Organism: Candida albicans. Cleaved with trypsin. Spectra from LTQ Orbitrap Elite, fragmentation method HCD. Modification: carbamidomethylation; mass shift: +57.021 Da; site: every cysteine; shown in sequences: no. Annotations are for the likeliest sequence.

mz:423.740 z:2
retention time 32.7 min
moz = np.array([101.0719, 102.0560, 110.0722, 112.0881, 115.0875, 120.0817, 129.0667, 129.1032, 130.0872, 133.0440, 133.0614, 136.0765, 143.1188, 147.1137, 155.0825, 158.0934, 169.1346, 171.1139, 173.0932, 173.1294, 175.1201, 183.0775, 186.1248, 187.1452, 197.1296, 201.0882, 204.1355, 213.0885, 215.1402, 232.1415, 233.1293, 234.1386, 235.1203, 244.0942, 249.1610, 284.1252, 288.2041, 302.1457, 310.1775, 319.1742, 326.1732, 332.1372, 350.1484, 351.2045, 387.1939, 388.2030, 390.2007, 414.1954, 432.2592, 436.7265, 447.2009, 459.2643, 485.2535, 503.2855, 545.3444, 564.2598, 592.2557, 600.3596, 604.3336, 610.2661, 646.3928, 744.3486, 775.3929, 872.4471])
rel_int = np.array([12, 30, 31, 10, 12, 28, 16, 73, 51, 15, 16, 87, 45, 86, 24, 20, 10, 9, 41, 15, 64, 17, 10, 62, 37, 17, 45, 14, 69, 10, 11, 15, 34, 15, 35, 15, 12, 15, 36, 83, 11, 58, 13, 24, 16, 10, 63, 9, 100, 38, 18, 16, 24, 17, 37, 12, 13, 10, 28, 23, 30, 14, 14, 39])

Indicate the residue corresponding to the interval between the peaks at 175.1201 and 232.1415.
The match is glycine (G): gap 57.0214, residue mass 57.0215.

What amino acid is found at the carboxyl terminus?
R = arginine.

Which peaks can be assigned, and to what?
175.12 -> y1 +R; 232.14 -> y2 +G; 319.17 -> y3 +S; 432.26 -> y4 +I; 545.34 -> y5 +L; 646.39 -> y6 +T; 201.09 -> b2 +EA; 158.09 -> y1-NH3; 302.15 -> y3-NH3; 183.08 -> b2-H2O; 284.13 -> b3-H2O; 102.06 -> a1; 173.09 -> a2; 112.09 -> Imm-R-NH3

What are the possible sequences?
1) EATLISGR, probability 99%